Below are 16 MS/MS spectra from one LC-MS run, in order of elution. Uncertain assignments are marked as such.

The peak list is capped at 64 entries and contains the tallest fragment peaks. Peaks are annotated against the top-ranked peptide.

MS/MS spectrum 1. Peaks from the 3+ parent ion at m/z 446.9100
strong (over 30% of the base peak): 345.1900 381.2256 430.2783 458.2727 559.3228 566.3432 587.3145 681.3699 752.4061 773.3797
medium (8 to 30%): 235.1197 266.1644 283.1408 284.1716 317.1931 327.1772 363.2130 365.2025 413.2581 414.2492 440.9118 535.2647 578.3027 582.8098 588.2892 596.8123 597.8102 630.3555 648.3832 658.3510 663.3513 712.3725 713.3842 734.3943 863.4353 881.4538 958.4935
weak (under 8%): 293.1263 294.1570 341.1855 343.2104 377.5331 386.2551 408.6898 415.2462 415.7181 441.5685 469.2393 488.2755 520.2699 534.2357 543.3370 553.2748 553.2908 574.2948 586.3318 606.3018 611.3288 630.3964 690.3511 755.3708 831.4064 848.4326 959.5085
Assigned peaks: no ion series assigned
Shortlist: no peptide assigned

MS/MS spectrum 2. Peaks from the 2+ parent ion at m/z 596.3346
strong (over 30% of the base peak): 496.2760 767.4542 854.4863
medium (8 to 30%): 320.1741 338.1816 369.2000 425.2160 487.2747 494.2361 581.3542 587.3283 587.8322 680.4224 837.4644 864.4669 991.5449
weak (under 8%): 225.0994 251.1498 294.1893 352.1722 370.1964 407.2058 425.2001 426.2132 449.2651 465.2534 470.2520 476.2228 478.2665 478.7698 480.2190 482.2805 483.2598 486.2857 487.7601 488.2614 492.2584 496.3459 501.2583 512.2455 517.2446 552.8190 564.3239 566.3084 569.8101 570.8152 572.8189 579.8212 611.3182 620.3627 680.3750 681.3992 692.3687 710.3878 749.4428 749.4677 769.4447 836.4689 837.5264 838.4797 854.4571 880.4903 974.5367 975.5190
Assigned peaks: no ion series assigned
Shortlist: no reliable match

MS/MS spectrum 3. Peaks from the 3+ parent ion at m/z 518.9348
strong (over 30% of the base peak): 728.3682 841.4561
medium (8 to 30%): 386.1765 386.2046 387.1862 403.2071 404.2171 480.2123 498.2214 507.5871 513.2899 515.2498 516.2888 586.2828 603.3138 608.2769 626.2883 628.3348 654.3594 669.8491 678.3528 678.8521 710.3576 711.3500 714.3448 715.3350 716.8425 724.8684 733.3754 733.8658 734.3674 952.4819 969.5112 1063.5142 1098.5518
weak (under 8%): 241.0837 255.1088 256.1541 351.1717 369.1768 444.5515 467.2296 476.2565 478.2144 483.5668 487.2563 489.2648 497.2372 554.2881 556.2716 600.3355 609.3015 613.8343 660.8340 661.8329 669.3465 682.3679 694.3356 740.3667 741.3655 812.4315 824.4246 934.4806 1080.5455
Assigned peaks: y3 at 403.2071 | y4 at 516.2888 | y6 at 728.3682 | y7 at 841.4561 | y8 at 969.5112 | y9 at 1098.5518 | y10 2+ at 613.8343 | y11 2+ at 678.3528 | b5 at 586.2828 | b6 at 714.3448 | y3-NH3 at 386.1765 | y6-H2O at 710.3576 | y6-NH3 at 711.3500 | y7-NH3 at 824.4246 | y8-NH3 at 952.4819 | y8-H2O 2+ at 476.2565 | y9-H2O at 1080.5455 | y11-H2O 2+ at 669.3465 | y11-NH3 2+ at 669.8491 | y12-H2O 2+ at 733.3754 | y12-NH3 2+ at 733.8658 | int. EKE-H2O at 369.1768 | int. QEK at 386.2046 | int. EKE at 387.1862 | int. QEKE at 515.2498 | y11 2+ isotope at 678.8521 | y12-NH3 2+ isotope at 734.3674
Shortlist:
1. AQEKEQLET(-18.01)LNNR, probability 0.60
2. AQEKEQLE(-18.01)TLNNR, probability 0.30
Localization is not certain.

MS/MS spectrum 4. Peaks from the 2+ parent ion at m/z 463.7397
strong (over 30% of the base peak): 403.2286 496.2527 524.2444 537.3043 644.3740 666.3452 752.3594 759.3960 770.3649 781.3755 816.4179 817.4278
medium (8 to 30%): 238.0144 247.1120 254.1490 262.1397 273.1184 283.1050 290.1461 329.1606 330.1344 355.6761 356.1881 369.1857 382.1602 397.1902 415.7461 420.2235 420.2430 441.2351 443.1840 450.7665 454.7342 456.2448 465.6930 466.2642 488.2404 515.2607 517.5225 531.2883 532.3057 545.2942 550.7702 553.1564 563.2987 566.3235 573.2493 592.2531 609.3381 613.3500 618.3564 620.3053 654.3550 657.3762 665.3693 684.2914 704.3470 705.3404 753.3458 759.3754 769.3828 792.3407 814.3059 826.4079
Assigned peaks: no ion series assigned
Shortlist: unassigned

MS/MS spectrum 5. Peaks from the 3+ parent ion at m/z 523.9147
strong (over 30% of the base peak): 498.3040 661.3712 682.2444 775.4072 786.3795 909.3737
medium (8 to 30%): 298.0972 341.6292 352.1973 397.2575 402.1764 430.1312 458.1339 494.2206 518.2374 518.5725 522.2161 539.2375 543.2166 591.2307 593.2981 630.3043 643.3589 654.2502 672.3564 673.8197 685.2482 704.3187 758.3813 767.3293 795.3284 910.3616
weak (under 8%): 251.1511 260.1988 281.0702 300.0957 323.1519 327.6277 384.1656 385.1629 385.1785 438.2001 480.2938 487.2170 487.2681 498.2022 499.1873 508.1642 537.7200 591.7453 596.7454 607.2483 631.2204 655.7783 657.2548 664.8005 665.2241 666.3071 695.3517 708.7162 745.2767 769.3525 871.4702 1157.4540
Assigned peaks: y2 at 260.1988 | y3 at 397.2575 | y4 at 498.3040 | y5 at 661.3712 | y6 at 775.4072 | y9 2+ at 593.2981 | b4 at 522.2161 | b5 at 682.2444 | b5 2+ at 341.6292 | b6 at 795.3284 | b7 at 909.3737 | b10 2+ at 655.7783 | y4-H2O at 480.2938 | y5-H2O at 643.3589 | y6-NH3 at 758.3813 | y7-NH3 at 871.4702 | y10-NH3 2+ at 664.8005 | a4 at 494.2206 | a5 at 654.2502 | parent-NH3 3+ at 518.2374 | int. HL at 251.1511 | int. C(+57.02)H at 298.0972 | int. THL at 352.1973 | int. YTH-H2O at 384.1656 | int. YTH at 402.1764 | parent-NH3 3+ isotope at 518.5725
Shortlist:
1. (-18.01)-ELC(+57.02)HC(+57.02)LNYTHLK, probability 0.75

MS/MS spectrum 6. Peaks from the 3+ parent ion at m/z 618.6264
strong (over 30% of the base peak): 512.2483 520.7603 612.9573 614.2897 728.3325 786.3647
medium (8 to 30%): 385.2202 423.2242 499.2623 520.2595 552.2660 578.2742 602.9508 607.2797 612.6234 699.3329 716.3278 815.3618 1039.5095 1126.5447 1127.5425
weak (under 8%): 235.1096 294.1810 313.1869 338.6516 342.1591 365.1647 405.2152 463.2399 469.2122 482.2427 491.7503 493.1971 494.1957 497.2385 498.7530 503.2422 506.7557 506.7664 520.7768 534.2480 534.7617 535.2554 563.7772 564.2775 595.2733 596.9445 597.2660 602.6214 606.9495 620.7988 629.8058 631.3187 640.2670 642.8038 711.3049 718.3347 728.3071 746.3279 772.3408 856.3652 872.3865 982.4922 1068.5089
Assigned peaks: y2 at 294.1810 | y3 at 423.2242 | y4 at 552.2660 | y5 at 699.3329 | y6 at 786.3647 | y8 at 982.4922 | y8 2+ at 491.7503 | y9 at 1039.5095 | y9 2+ at 520.2595 | b3 at 385.2202 | b7 at 815.3618 | b8 at 872.3865 | b10 at 1068.5089 | b10 2+ at 534.7617 | b11 2+ at 578.2742 | b13 2+ at 716.3278 | y3-H2O at 405.2152 | b6-H2O 2+ at 342.1591 | b9-H2O 2+ at 469.2122 | b12-H2O 2+ at 642.8038 | b14-NH3 2+ at 772.3408 | parent-H2O 3+ at 612.6234 | parent-NH3 3+ at 612.9573 | int. SF at 235.1096 | int. SFEE at 493.1971
Shortlist:
1. RLDSDNNGT(-18.01)ISFEEFK, probability 0.90

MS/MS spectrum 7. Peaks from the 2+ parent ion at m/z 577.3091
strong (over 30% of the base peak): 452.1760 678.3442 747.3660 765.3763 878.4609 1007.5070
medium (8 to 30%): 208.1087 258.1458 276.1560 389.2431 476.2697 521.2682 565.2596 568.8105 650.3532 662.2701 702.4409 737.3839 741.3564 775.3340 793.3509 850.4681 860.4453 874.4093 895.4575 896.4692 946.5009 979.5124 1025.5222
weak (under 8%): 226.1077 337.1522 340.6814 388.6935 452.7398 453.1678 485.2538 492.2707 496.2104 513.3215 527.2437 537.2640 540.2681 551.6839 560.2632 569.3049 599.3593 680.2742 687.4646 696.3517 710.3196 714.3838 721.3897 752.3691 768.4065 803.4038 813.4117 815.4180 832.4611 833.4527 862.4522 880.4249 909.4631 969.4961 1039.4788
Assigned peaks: y2 at 276.1560 | y3 at 389.2431 | y4 at 476.2697 | y6 at 702.4409 | b3 at 337.1522 | b4 at 452.1760 | b5 at 565.2596 | b6 at 678.3442 | b7 at 765.3763 | b8 at 878.4609 | b9 at 1007.5070 | y2-H2O at 258.1458 | b2-H2O at 208.1087 | b7-H2O at 747.3660 | b8-H2O at 860.4453 | a5 at 537.2640 | a6 at 650.3532 | a7 at 737.3839 | a8 at 850.4681 | a9 at 979.5124
Shortlist:
1. QPE(-18.01)DLISLEK, probability 0.25
2. QPED(-18.01)LISLEK, probability 0.25
Localization is not certain.

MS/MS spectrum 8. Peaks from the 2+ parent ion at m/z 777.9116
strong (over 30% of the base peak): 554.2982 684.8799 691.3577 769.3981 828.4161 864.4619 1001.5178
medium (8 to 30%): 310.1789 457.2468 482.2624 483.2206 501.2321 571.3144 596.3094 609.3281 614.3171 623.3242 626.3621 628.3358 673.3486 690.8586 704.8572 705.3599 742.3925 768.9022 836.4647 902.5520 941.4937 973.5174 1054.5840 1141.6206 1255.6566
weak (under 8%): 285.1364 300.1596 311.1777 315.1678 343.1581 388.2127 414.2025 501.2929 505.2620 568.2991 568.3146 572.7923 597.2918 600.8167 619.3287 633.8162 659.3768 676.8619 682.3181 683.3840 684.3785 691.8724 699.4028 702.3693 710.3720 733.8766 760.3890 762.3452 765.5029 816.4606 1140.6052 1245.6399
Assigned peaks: y2 at 310.1789 | y3 at 457.2468 | y4 at 554.2982 | y5 at 691.3577 | y6 at 828.4161 | y7 at 941.4937 | y8 at 1054.5840 | y9 at 1141.6206 | y9 2+ at 571.3144 | y10 at 1255.6566 | y10 2+ at 628.3358 | y11 2+ at 684.8799 | y12 2+ at 742.3925 | b3 at 300.1596 | b4 at 414.2025 | b5 at 501.2321 | b6 at 614.3171 | b8 at 864.4619 | b9 at 1001.5178 | b11 at 1245.6399 | b11 2+ at 623.3242 | b12 2+ at 704.8572 | y10-H2O 2+ at 619.3287 | y12-NH3 2+ at 733.8766 | b5-H2O at 483.2206 | b6-H2O at 596.3094 | b6-NH3 at 597.2918 | b7-NH3 at 710.3720 | a8 at 836.4647 | parent-H2O 2+ at 768.9022 | parent-NH3 2+ at 769.3981 | int. LNS at 315.1678 | int. LHH at 388.2127 | int. LLHH at 501.2929 | b12 2+ isotope at 705.3599
Shortlist:
1. ADLNSLLHHPFYK, probability 0.75

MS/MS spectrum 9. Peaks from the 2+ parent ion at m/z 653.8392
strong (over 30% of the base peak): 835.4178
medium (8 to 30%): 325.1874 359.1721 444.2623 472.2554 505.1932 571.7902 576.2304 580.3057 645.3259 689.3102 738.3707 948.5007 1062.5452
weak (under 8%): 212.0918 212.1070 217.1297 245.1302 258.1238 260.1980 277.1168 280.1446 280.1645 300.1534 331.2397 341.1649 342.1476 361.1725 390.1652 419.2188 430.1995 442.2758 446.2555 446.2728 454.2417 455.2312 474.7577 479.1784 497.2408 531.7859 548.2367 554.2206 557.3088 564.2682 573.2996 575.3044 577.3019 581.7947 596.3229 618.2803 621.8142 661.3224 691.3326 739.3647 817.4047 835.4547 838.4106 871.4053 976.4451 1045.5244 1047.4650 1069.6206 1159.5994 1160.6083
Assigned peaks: no ion series assigned
Shortlist: unassigned

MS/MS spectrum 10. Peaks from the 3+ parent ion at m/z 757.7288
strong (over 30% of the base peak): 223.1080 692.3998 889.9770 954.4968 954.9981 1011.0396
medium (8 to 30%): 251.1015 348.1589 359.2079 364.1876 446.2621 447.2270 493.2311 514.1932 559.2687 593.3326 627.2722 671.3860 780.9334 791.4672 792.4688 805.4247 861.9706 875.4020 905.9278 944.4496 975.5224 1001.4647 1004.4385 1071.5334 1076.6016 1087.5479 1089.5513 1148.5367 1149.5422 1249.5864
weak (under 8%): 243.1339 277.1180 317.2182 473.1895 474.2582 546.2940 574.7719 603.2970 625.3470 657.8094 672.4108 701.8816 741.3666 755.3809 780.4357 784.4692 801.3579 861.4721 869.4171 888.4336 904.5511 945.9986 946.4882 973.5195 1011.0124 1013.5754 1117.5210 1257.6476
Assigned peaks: no ion series assigned
Shortlist: unknown

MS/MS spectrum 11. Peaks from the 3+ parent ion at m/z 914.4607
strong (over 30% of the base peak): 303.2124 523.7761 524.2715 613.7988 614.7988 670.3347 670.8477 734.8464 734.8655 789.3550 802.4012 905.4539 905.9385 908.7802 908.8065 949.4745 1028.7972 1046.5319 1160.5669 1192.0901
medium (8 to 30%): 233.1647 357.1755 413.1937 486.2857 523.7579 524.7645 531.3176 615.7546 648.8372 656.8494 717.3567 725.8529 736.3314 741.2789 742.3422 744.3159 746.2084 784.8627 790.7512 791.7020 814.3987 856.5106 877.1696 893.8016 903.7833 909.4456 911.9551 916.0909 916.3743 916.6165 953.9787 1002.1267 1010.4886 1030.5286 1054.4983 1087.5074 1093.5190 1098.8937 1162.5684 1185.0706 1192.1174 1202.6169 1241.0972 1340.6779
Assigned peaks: y2 at 303.2124 | y7 at 802.4012 | y8 at 949.4745 | y9 at 1046.5319 | y9 2+ at 523.7579 | y10 at 1160.5669 | y17 2+ at 1010.4886 | y20 2+ at 1241.0972 | b9 2+ at 613.7988 | b10 2+ at 670.3347 | b11 2+ at 734.8655 | b19 2+ at 1162.5684 | b11-H2O 2+ at 725.8529 | b17-H2O 2+ at 1054.4983 | a2 at 233.1647 | parent-NH3 3+ at 908.7802 | int. EIN at 357.1755
Shortlist:
1. LFLK(+57.02)YDC(+57.02)TQIEINPFGETPDKR, probability 0.65

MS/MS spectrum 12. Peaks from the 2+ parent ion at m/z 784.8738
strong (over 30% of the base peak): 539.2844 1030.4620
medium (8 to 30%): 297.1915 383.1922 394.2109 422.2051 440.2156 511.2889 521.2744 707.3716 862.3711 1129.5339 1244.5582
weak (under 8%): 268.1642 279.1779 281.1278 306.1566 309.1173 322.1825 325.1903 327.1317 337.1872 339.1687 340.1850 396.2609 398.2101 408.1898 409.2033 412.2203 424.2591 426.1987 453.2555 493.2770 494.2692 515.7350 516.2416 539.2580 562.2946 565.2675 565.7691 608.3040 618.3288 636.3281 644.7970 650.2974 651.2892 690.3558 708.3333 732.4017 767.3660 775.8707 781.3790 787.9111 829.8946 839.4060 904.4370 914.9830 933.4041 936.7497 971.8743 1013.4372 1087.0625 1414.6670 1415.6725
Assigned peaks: y6 at 650.2974 | y8 at 862.3711 | y9 at 933.4041 | y10 at 1030.4620 | y10 2+ at 515.7350 | y11 at 1129.5339 | y11 2+ at 565.2675 | y12 at 1244.5582 | y14 at 1414.6670 | b4 at 325.1903 | b5 at 440.2156 | b6 at 539.2844 | b7 at 636.3281 | b8 at 707.3716 | y10-NH3 at 1013.4372 | b5-H2O at 422.2051 | b6-H2O at 521.2744 | b7-H2O at 618.3288 | a4 at 297.1915 | a5 at 412.2203 | a6 at 511.2889 | parent-H2O 2+ at 775.8707 | int. PGI at 268.1642 | int. PGID at 383.1922 | y14 isotope at 1415.6725
Shortlist:
1. GPGIDVPAPDMGTGER, probability 0.90

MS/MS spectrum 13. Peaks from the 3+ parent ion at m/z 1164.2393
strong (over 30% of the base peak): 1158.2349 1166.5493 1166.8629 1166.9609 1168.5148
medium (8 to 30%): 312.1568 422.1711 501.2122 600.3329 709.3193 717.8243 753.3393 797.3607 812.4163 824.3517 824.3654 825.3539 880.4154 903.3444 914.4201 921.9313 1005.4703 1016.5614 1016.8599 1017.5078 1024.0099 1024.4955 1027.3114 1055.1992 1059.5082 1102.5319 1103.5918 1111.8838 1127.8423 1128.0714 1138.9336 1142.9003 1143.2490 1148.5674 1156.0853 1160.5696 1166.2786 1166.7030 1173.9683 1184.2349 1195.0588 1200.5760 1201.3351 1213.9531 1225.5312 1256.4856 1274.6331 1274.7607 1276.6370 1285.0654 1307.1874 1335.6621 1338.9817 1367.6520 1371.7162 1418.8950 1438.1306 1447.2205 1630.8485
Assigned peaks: y12 at 1274.6331 | y16 at 1630.8485 | y23 2+ at 1156.0853 | b7 at 709.3193 | b8 at 824.3517 | b17 2+ at 880.4154 | b24 2+ at 1195.0588 | y11-NH3 at 1200.5760 | y28-NH3 2+ at 1447.2205 | b14-H2O 2+ at 717.8243 | b15-H2O 2+ at 753.3393 | b18-H2O 2+ at 921.9313 | parent-H2O 3+ at 1158.2349 | b8 isotope at 825.3539
Shortlist:
1. AGSDIHQN(+0.98)GWLGQSAVHTAIATGDQATADTLLNR, probability 0.55

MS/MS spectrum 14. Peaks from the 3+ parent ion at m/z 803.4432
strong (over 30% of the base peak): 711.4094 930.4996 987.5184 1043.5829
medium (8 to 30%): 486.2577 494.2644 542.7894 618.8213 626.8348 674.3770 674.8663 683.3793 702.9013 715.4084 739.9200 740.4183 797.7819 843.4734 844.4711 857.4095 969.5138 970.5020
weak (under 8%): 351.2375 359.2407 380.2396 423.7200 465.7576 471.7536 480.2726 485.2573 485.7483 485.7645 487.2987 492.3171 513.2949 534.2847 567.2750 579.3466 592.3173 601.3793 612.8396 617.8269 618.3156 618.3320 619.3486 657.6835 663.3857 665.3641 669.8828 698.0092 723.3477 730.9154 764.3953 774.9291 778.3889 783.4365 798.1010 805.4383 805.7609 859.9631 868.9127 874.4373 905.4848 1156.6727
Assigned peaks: no ion series assigned
Shortlist: no peptide assigned

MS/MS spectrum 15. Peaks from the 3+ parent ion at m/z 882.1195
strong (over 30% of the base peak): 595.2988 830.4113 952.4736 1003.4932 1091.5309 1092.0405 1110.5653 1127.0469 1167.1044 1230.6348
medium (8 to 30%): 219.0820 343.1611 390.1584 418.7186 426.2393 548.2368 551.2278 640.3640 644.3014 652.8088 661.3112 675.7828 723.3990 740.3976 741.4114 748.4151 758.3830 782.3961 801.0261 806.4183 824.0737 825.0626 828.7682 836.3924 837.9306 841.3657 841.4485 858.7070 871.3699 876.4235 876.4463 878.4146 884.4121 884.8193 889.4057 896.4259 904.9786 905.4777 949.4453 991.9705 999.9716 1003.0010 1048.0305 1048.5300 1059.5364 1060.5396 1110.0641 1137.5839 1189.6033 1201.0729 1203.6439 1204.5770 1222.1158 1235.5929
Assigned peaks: y4 at 551.2278 | y7 at 836.3924 | y9 at 1048.5300 | y14 2+ at 830.4113 | y16 2+ at 952.4736 | y17 2+ at 1003.0010 | y18 2+ at 1059.5364 | y19 2+ at 1110.0641 | y21 2+ at 1230.6348 | b4 at 426.2393 | b6 at 640.3640 | b7 at 741.4114 | b16 2+ at 904.9786 | y21-NH3 2+ at 1222.1158 | b7-H2O at 723.3990 | parent-NH3 3+ at 876.4463 | b16 2+ isotope at 905.4777
Shortlist:
1. SPQLTLTLMPQRN(+0.98)DIVALTC(+57.02)ESR, probability 0.55
2. SPQLTLTLMPQ(+0.98)RNDIVALTC(+57.02)ESR, probability 0.30
Localization is not certain.

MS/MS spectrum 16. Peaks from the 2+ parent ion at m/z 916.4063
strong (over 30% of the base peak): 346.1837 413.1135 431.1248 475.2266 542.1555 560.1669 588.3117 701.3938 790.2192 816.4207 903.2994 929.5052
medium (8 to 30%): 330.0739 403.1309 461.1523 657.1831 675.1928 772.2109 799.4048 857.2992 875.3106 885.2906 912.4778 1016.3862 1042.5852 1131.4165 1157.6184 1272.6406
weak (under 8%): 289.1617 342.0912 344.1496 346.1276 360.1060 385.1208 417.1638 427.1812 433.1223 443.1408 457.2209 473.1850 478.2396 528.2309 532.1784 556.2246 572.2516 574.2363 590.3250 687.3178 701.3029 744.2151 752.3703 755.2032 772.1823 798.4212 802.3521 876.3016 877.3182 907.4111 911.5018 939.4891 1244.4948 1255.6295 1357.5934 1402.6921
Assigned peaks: y2 at 289.1617 | y3 at 346.1837 | y4 at 475.2266 | y5 at 588.3117 | y6 at 701.3938 | y7 at 816.4207 | y8 at 929.5052 | y9 at 1042.5852 | y10 at 1157.6184 | y11 at 1272.6406 | b3 at 330.0739 | b4 at 431.1248 | b5 at 560.1669 | b6 at 675.1928 | b7 at 790.2192 | b8 at 903.2994 | b9 at 1016.3862 | b10 at 1131.4165 | b11 at 1244.4948 | b12 at 1357.5934 | y4-H2O at 457.2209 | y8-H2O at 911.5018 | y8-NH3 at 912.4778 | y11-NH3 at 1255.6295 | b4-H2O at 413.1135 | b5-H2O at 542.1555 | b6-H2O at 657.1831 | b7-H2O at 772.2109 | b8-H2O at 885.2906 | a4 at 403.1309 | a8 at 875.3106 | int. EDD-H2O at 342.0912 | int. EDD at 360.1060 | int. DATE at 417.1638 | int. TEDD at 461.1523 | int. EDDI at 473.1850
Shortlist:
1. C(+39.99)DATEDDIIDLIEGNR, probability 0.70

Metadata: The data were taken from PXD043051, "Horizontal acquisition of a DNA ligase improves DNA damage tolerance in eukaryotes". Sample source (organism): Adineta vaga. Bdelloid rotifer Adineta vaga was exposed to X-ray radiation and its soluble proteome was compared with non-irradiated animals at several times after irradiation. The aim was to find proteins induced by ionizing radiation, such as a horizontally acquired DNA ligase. Soluble protein extraction by Dounce lysis, dialysis, FASP tryptic digestion, nanoUHPLC (C18 25 cm) on timsTOF Pro (Bruker) nanoLC-MS/MS. Cleavage enzyme: trypsin. Acquisition instrument: timsTOF Pro.